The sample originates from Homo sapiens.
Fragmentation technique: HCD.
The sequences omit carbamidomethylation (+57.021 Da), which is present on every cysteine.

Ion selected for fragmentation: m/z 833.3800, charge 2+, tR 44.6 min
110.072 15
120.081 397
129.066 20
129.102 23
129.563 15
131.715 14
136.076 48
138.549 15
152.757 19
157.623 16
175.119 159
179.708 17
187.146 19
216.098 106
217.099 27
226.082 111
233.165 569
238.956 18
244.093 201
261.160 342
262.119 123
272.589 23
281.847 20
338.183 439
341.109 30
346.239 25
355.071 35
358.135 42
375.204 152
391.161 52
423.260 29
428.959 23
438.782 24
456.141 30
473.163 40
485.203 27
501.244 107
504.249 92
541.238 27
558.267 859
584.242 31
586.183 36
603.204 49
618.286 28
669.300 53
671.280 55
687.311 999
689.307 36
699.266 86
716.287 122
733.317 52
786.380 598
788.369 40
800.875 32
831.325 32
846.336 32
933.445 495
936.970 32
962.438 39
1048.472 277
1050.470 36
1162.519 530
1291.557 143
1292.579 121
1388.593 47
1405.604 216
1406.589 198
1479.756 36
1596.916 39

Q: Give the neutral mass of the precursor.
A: First m/z − 1.00728, then × 2: 1664.745 Da.

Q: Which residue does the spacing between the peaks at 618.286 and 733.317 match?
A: The separation is 115.031, consistent with aspartate (D) at residue mass 115.027.

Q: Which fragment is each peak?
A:
| m/z | ion |
|---|---|
| 175.119 | y1 |
| 338.183 | y2 |
| 501.244 | y3 |
| 558.267 | y4 |
| 687.311 | y5 |
| 786.380 | y6 |
| 933.445 | y7 |
| 1048.472 | y8 |
| 1162.519 | y9 |
| 1291.557 | y10 |
| 1405.604 | y11 |
| 261.160 | b2 |
| 375.204 | b3 |
| 504.249 | b4 |
| 618.286 | b5 |
| 733.317 | b6 |
| 541.238 | y4-NH3 |
| 669.300 | y5-H2O |
| 716.287 | b6-NH3 |
| 233.165 | a2 |
| 216.098 | internal NE-CO |
| 226.082 | internal NE-H2O |
| 244.093 | internal NE |
| 262.119 | internal FN |
| 358.135 | internal NEN |
| 391.161 | internal FNE |
| 473.163 | internal NEND |
| 120.081 | immonium F |
| 136.076 | immonium Y |
| 217.099 | internal NE-CO 13C |

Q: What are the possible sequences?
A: IFNENDFVEGYYR [near certain, 99%]

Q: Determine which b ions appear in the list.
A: b2, b3, b4, b5 and b6.

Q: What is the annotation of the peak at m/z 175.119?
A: At m/z 175.119: y1, corresponding to the last residue (R), charge 1+.

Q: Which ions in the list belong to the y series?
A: y1, y2, y3, y4, y5, y6, y7, y8, y9, y10 and y11.

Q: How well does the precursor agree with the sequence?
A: The deviation from the calculated m/z of 833.3808 is -1.0 ppm.